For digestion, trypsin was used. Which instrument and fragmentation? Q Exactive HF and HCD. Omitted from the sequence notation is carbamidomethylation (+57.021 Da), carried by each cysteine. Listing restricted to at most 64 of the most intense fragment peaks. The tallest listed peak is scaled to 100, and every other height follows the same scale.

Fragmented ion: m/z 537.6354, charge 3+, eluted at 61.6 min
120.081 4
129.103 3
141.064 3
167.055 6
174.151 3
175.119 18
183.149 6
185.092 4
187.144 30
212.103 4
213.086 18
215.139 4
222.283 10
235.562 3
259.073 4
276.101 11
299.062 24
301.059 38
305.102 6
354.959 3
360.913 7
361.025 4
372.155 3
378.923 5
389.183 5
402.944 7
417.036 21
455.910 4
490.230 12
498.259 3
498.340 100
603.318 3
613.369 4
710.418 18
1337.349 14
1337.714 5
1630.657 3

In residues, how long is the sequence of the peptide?
Number of residues: 14.

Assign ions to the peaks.
175.12 is y1 | 498.34 is y4 | 613.37 is y5 | 710.42 is y6 | 215.14 is b2 | 490.23 is b4 | 603.32 is b5 | 187.14 is a2 | 185.09 is internal PD-CO | 212.10 is internal NP | 213.09 is internal PD | 276.10 is internal QM(ox) | 389.18 is internal IQM(ox)

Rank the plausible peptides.
#1 TIQM(ox)LLANPDPILR (prob. 99%)

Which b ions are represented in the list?
b2, b4 and b5.

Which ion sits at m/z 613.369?
The ion y5 gives the peak at m/z 613.369; it corresponds to the last 5 residues (DPILR), charge 1+.

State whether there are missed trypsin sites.
Count: 0.

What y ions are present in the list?
y1, y4, y5 and y6.